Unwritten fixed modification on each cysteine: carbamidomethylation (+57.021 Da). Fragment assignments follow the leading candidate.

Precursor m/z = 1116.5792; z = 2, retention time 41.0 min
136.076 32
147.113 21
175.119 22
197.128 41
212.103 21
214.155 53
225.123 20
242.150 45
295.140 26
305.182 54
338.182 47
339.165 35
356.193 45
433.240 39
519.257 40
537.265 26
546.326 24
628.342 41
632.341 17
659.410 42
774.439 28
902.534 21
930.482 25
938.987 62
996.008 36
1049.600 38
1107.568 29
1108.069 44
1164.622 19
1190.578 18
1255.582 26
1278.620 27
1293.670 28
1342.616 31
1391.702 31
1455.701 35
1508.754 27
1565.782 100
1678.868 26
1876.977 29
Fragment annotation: y1 (147.113); int NP (212.103); a2 (214.155); b2-NH3 (225.123); b2 (242.150); y3 (305.182); b3-H2O (338.182); b3-NH3 (339.165); b3 (356.193); y4 (433.240); b5-NH3 (537.265); y5 (546.326); y6 (659.410); y7 (774.439); y8 (902.534); y17-NH3²⁺ (930.482); y17²⁺ (938.987); y18²⁺ (996.008); y9 (1049.600); parent-H2O²⁺ (1107.568); parent-NH3²⁺ (1108.069); y10 (1164.622); y11 (1293.670); y13 (1508.754); y14 (1565.782); y15 (1678.868); y17 (1876.977)
Call: QINPTLGSQEDFKDLLQSAK
Certainty: 99%
Other candidates: -
PTMs: none; Formula: C97H158N26O34; Theoretical neutral mass: 2231.1434 Da; Error: +0.2 ppm; Order not fixed by the main ion series: Q1-I2, P4-T5, S8-Q9, S18-A19

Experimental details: The specimen is from Mus musculus. A biotinylated, photoreactive chemoproteomics probe mimicking the osteogenic oxysterol 20(S)-hydroxycholesterol was used to map its protein interactors in membranes of living mouse fibroblasts. Probe pulldowns with competition by 20(S)-hydroxycholesterol and related sterols were quantified by TMT multiplexing or label-free analysis. Sample conditions: strain: NIH3T3; material: cell lysate; extract: biotinylated 20(S)-hydroxycholesterol probe pulldown. Digestion was done with trypsin. Fragmented using HCD.